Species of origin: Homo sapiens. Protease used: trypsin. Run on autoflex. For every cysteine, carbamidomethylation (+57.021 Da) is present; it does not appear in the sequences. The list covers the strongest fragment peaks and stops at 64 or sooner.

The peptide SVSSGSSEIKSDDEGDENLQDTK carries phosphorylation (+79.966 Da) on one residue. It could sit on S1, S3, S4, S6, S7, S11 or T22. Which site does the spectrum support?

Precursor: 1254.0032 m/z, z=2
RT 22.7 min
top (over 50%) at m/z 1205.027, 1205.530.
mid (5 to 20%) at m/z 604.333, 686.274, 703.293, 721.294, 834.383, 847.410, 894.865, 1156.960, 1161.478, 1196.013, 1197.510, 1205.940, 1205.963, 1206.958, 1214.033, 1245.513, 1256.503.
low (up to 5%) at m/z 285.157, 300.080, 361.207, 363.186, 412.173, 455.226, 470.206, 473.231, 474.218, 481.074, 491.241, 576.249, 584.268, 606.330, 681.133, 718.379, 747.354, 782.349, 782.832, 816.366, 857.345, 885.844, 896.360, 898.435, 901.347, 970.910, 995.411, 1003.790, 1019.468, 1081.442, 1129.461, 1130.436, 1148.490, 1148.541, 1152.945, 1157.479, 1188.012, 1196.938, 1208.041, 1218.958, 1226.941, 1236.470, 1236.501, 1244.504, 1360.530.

With the modification at S11, the peptide reads SVSSGSSEIKS(ph)DDEGDENLQDTK. The site that agrees with b_8+ at 721.294 and b_9+ at 834.383 is S11 and not S7. The evidence from b_8+ at 721.294 and b_9+ at 834.383 fits S11 and not S6. ion(s): b_8+ at 721.294 and b_9+ at 834.383 | fits: S11 | does not fit: S4.

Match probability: 0.85
Close rivals: S(ph)VSSGSSEIKSDDEGDENLQDTK [0.10]
Assigned peaks (top candidate):
363.186: y_3+
491.241: y_4+
604.333: y_5+
718.379: y_6+
847.410: y_7+
1019.468: y_9+
1148.490: y_10+
721.294: b_8+
834.383: b_9+
1129.461: b_11+
1244.504: b_12+
1130.436: b_21++
473.231: y_4-H2O+
474.218: y_4-NH3+
1360.530: y_12-H2O+
703.293: b_8-H2O+
816.366: b_9-H2O+
1081.442: b_21-H3PO4++
1205.027: precursor-H3PO4++
1245.513: precursor-NH3++
1205.530: precursor-H3PO4++ isotope